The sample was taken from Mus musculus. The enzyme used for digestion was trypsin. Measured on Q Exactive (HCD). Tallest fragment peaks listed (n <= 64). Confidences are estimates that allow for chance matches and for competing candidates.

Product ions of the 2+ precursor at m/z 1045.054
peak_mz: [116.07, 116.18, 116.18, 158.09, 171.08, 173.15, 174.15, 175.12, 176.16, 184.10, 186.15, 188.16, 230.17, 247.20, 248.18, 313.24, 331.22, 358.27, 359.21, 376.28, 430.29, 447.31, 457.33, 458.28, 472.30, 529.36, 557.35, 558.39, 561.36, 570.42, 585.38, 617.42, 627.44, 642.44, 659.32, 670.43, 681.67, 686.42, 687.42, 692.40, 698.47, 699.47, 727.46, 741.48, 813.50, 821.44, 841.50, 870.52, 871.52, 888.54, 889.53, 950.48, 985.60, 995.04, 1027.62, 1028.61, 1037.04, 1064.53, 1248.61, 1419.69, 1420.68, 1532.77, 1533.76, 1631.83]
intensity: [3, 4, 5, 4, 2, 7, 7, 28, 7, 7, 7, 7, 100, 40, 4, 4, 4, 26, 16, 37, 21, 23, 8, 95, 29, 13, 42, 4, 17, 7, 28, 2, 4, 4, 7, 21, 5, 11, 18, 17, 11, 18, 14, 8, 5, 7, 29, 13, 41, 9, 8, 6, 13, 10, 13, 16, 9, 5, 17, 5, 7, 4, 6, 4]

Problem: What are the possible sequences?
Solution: (tmt)-K(succ)VLGNPSNEEMNAK(tmt)
Estimated confidence: 90%

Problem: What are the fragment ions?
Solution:
230.17 intact tag
358.27 y1-H2O
376.28 y1
430.29 a1
447.31 y2
458.28 b1
529.36 a2
557.35 b2
561.36 y3
642.44 a3
670.43 b3
692.40 y4
727.46 b4
813.50 a5
821.44 y5
841.50 b5
950.48 y6
1064.53 y7
1248.61 y9
1419.69 y11
1420.68 y11 M+1
1532.77 y12
1533.76 y12 M+1
1631.83 y13

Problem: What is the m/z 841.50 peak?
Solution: m/z 841.50 is assigned as b5, that is, the first 5 residues (KVLGN), charge 1+.

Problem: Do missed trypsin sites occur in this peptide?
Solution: No, none.